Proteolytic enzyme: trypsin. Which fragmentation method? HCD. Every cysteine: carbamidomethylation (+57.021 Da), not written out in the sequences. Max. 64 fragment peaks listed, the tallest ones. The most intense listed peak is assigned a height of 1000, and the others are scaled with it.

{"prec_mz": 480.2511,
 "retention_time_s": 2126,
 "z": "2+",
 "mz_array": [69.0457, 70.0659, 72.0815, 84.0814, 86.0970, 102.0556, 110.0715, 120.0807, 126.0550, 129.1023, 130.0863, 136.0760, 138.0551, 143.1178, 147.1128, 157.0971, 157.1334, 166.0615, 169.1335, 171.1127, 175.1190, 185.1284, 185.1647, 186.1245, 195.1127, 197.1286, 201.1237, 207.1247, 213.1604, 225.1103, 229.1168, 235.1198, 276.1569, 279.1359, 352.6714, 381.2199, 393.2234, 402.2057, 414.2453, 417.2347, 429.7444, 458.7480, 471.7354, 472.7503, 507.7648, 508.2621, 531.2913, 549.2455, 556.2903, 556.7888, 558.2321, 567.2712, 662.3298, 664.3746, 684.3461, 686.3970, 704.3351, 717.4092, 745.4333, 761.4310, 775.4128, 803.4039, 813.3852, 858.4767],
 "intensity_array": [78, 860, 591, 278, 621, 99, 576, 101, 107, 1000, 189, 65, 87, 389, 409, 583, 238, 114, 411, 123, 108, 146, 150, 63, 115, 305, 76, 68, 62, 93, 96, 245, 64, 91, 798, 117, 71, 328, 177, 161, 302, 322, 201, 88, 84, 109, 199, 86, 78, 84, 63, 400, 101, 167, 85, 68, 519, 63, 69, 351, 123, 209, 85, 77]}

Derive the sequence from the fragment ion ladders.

The precursor m/z of 480.2511 at charge 2+ translates to a neutral mass of 958.488 Da.

y ladder from the C-terminus, baseline water + proton = 19.018:
y1 147.1128: +128.0950 = K
y2 276.1569: +129.0441 = E
y ion 567.2712: +291.1143 = a gap consistent with Q + Y
y ion 704.3351: +137.0639 = H
y ion 803.4039: +99.0688 = V
Step from the final y ion to the whole peptide (MH+): 156.09 = a gap consistent with R, or G + V

The b series goes from the N-terminus, and its starting value is a proton (1.007):
b ion 157.0971: +156.0898 = a gap consistent with R, or G + V
b ion 393.2234: +236.1263 = a gap consistent with H + V
b ion 684.3461: +291.1227 = a gap consistent with Q + Y
b ion 813.3852: +129.0391 = E
Gap from the last b ion to MH+ - H2O: 128.10 = K

That gives <gap 156.0898>VH<gap 291.1227>EK; these steps do not settle the rest.

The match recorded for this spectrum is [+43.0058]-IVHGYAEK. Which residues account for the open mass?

156.0898 Da is [+43.0058]-I, whose residues add up to 156.090.
291.1227 Da is GYA, whose residues add up to 291.122.
Total: 958.487 Da calculated, 958.488 Da from the precursor.

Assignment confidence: almost certain
Peak identities: immonium V at 72.08; immonium K-NH3 at 84.08; immonium L/I at 86.10; immonium E at 102.06; immonium H at 110.07; a1 at 129.10; y1-NH3 at 130.09; immonium Y at 136.08; y1 at 147.11; b1 at 157.10; y2 at 276.16; y6^2+ at 352.67; b3 at 393.22; y7^2+ at 402.21; precursor-NH3^2+ at 471.74; y5 at 567.27; b6 at 684.35; y6 at 704.34; y7 at 803.40; b7 at 813.39